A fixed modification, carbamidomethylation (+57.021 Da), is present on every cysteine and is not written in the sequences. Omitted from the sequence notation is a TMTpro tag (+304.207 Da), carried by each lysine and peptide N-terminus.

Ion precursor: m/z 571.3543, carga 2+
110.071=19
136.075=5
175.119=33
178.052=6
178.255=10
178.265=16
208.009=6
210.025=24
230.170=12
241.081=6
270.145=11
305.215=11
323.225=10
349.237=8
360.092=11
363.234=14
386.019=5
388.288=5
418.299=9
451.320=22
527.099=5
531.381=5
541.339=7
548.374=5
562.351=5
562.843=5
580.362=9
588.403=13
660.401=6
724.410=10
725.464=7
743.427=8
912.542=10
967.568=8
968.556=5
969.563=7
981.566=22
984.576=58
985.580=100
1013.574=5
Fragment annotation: 110.071 [imm. H], 175.119 [y1], 305.215 [whole tag], 363.234 [b4^2], 418.299 [b1], 531.381 [b2], 562.351 [p-H2O^2], 562.843 [p-NH3^2], 588.403 [b3], 724.410 [y6], 725.464 [b4]
Proposed peptide: LIGHLER
ID confidence: 70%
Next best: LLGHLER 25%
The sequence fits with Ile and with Leu.

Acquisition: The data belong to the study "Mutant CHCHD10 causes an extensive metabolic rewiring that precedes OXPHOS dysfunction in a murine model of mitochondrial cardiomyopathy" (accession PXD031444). The material is from Mus musculus. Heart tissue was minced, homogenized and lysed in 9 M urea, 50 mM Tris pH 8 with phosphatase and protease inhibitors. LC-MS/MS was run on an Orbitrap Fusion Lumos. Recorded for this sample: material: heart. Protein digestion was performed with trypsin. Which instrument and fragmentation? Orbitrap Fusion Lumos and HCD.